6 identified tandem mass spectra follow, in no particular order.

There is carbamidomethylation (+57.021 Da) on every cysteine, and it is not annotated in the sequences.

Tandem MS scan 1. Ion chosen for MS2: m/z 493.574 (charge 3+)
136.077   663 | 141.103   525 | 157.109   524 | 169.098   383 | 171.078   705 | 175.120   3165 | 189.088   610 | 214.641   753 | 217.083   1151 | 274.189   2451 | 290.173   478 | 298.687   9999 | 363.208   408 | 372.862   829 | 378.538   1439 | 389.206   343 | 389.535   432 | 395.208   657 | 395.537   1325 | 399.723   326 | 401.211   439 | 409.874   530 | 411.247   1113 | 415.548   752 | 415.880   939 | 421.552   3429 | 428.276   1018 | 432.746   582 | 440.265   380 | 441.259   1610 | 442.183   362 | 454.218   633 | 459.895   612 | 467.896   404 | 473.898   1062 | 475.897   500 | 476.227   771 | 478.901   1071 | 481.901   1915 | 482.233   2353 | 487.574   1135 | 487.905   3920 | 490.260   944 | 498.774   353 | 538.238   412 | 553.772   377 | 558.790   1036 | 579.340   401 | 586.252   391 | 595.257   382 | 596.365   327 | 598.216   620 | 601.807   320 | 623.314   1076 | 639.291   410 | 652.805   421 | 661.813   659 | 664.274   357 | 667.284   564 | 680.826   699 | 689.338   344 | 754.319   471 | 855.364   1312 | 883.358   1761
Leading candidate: TDEHDREPAPRR, 0.99
Bond coverage: 9 of 11 | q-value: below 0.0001 | Residues the ladder does not order: P8-A9, P10-R11
Ions assigned: int PA-CO at 141.103 | y1-H2O at 157.109 | int PA at 169.098 | y1 at 175.120 | a2 at 189.088 | y3++ at 214.641 | b2 at 217.083 | y5-NH3++ at 290.173 | y5++ at 298.687 | y6++ at 363.208 | y9+++ at 378.538 | y3-NH3 at 411.247 | y10+++ at 421.552 | y3 at 428.276 | y7-NH3++ at 432.746 | y7++ at 441.259 | b7++ at 442.183 | y11+++ at 459.895 | precursor-H2O+++ at 487.574 | precursor-NH3+++ at 487.905 | y8-NH3++ at 490.260 | y8++ at 498.774 | int EHDR at 538.238 | y9-NH3++ at 558.790 | y5-NH3 at 579.340 | y5 at 596.365 | b5 at 598.216 | y10-NH3++ at 623.314 | b11++ at 652.805 | y11-NH3++ at 680.826 | y11++ at 689.338 | b6 at 754.319 | a7 at 855.364 | b7 at 883.358

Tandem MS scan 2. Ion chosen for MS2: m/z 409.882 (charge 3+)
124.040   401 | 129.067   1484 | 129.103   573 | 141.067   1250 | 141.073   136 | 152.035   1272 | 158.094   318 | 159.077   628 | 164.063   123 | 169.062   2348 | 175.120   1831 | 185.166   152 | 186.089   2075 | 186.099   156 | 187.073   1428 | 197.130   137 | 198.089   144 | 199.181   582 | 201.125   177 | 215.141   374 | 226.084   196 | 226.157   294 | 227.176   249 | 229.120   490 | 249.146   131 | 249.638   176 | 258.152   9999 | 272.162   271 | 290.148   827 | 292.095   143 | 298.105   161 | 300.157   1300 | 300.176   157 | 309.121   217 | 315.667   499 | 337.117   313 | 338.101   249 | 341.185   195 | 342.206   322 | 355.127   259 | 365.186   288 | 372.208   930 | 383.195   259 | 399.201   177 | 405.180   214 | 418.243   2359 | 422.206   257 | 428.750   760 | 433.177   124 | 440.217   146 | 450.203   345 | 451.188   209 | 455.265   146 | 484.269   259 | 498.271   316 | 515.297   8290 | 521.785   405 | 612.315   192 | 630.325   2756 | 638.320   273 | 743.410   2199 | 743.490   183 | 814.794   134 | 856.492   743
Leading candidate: GQGEIIDPKDR, 0.99
Bond coverage: 8 of 10 | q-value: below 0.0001 | Residues the ladder does not order: G1-Q2, G3-E4
Ions assigned: a2 at 158.094 | int GE-CO at 159.077 | b2-NH3 at 169.062 | y1 at 175.120 | b2 at 186.089 | int GE at 187.073 | int II-CO at 199.181 | int ID-CO at 201.125 | b3-NH3 at 226.084 | int PK at 226.157 | int II at 227.176 | int ID at 229.120 | y4-H2O++ at 249.146 | y4-NH3++ at 249.638 | y4++ at 258.152 | y2 at 290.148 | int GEI at 300.157 | y5++ at 315.667 | int DPK at 341.185 | int IID at 342.206 | b4-NH3 at 355.127 | y6++ at 372.208 | y3 at 418.243 | y7++ at 428.750 | y8-H2O++ at 484.269 | y4-NH3 at 498.271 | y4 at 515.297 | y9++ at 521.785 | y5-H2O at 612.315 | y5 at 630.325 | y6 at 743.410 | y7 at 856.492

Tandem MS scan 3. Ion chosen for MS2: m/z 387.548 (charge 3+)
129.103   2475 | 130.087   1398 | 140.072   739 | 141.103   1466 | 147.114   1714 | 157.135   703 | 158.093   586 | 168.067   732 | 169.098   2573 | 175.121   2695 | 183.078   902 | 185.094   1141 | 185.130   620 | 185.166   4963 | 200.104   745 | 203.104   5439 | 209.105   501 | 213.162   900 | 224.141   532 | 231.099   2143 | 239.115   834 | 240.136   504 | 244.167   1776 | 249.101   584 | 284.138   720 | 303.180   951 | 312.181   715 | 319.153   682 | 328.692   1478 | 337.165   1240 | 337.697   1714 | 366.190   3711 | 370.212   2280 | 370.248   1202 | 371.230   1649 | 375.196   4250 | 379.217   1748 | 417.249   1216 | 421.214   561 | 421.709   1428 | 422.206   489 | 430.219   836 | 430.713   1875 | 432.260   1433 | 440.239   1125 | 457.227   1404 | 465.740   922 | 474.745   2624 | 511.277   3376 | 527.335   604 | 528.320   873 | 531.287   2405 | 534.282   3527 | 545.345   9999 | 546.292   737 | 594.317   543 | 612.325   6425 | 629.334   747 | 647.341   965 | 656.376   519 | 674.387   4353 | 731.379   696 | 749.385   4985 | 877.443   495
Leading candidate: VLAQHTAHQR, 0.99
Bond coverage: 9 of 9 | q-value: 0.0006 | Residues the ladder does not order: none
Ions assigned: y1-NH3 at 158.093 | y1 at 175.121 | a2 at 185.166 | b2 at 213.162 | y2 at 303.180 | int AQH at 337.165 | y6-H2O++ at 366.190 | y6++ at 375.196 | y7-H2O++ at 430.219 | y7-NH3++ at 430.713 | y3 at 440.239 | y8-H2O++ at 465.740 | y8++ at 474.745 | y4 at 511.277 | y9++ at 531.287 | y5-H2O at 594.317 | y5 at 612.325 | y6-H2O at 731.379 | y6 at 749.385 | y7 at 877.443

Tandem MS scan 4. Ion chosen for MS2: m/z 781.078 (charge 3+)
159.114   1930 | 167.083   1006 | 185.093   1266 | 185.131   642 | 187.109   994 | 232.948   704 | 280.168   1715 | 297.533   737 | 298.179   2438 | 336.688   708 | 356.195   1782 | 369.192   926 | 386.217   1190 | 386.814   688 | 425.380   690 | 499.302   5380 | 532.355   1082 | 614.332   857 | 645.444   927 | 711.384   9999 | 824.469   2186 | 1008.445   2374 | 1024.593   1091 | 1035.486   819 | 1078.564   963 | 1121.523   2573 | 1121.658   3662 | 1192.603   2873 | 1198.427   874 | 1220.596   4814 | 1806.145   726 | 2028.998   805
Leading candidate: SVGDGGYRSEIVPSLLPDLPNR, 0.90
Bond coverage: 10 of 21 | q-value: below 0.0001 | Residues the ladder does not order: S1-V2, G3-E10, S14-L15, P20-R22
Ions assigned: a2 at 159.114 | int PS-H2O at 167.083 | int PS at 185.093 | b2 at 187.109 | int PSL-H2O at 280.168 | int PSL at 298.179 | y6++ at 356.195 | y3-NH3 at 369.192 | y3 at 386.217 | y4 at 499.302 | y5 at 614.332 | y6 at 711.384 | y7 at 824.469 | b10 at 1008.445 | y9 at 1024.593 | b11 at 1121.523 | a12 at 1192.603 | b12 at 1220.596

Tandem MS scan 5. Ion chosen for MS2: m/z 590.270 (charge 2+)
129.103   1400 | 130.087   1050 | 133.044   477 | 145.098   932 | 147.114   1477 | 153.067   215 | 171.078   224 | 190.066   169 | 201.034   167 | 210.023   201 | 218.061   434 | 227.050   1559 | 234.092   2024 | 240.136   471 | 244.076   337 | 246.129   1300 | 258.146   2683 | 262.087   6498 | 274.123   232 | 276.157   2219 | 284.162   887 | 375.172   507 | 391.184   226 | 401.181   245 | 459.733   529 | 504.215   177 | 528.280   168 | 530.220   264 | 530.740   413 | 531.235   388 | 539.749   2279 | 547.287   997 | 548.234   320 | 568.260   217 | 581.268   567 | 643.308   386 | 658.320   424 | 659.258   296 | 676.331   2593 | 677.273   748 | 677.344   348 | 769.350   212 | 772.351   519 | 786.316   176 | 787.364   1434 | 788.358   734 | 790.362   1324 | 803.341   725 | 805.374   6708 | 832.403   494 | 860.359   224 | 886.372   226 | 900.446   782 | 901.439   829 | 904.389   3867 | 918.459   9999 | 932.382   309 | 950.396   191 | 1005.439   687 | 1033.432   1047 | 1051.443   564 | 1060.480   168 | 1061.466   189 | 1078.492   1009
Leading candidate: TCIEERDEK, 0.99
Bond coverage: 8 of 8 | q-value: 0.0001 | Residues the ladder does not order: none
Ions assigned: y1-H2O at 129.103 | y1-NH3 at 130.087 | immonium C(cam) at 133.044 | y1 at 147.114 | a2 at 234.092 | b2-H2O at 244.076 | int CI-CO at 246.129 | y2-H2O at 258.146 | b2 at 262.087 | int CI at 274.123 | y2 at 276.157 | b3 at 375.172 | y3 at 391.184 | int ERD at 401.181 | y7++ at 459.733 | b4 at 504.215 | int IEER at 528.280 | int EERD at 530.220 | y8-H2O++ at 530.740 | y8-NH3++ at 531.235 | y8++ at 539.749 | y4 at 547.287 | precursor-H2O++ at 581.268 | y5-H2O at 658.320 | y5 at 676.331 | y6-H2O at 787.364 | y6 at 805.374 | b7-H2O at 886.372 | y7-H2O at 900.446 | y7-NH3 at 901.439 | b7 at 904.389 | y7 at 918.459 | a8 at 1005.439 | b8 at 1033.432 | y8-H2O at 1060.480 | y8-NH3 at 1061.466 | y8 at 1078.492

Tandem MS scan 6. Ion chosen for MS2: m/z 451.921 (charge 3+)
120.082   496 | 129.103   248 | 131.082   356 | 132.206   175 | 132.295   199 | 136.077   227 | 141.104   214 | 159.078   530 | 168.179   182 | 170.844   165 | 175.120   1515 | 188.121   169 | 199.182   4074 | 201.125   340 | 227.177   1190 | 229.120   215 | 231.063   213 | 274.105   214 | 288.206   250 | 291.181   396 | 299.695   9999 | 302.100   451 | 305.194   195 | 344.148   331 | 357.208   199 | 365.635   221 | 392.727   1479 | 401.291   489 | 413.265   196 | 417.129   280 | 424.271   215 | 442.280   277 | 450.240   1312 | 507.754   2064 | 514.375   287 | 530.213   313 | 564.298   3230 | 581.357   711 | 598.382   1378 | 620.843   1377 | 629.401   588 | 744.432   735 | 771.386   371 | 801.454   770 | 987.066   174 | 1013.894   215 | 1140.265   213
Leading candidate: LLLDDADPAVRR, 0.99
Bond coverage: 8 of 11 | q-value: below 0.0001 | Residues the ladder does not order: P8-R11
Ions assigned: y1 at 175.120 | a2 at 199.182 | int LD-CO at 201.125 | b2 at 227.177 | int LD at 229.120 | int DD at 231.063 | y5-NH3++ at 291.181 | y5++ at 299.695 | int DDA at 302.100 | int LDD at 344.148 | y6++ at 357.208 | y7++ at 392.727 | y3-NH3 at 413.265 | int DDAD at 417.129 | int PAVR at 424.271 | y8++ at 450.240 | y9++ at 507.754 | y10++ at 564.298 | y5-NH3 at 581.357 | y5 at 598.382 | y11++ at 620.843

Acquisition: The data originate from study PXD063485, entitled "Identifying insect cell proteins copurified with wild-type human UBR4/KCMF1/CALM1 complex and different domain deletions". The material is from Trichoplusia ni. Sample details: strain: High Five cells; material: purified recombinant human UBR4/KCMF1/CALM1 complex with copurified insect proteins; extract: HisTrap affinity and size-exclusion purification. Digestion enzyme: trypsin. Recorded with HCD fragmentation (instrument: Orbitrap Exploris 480).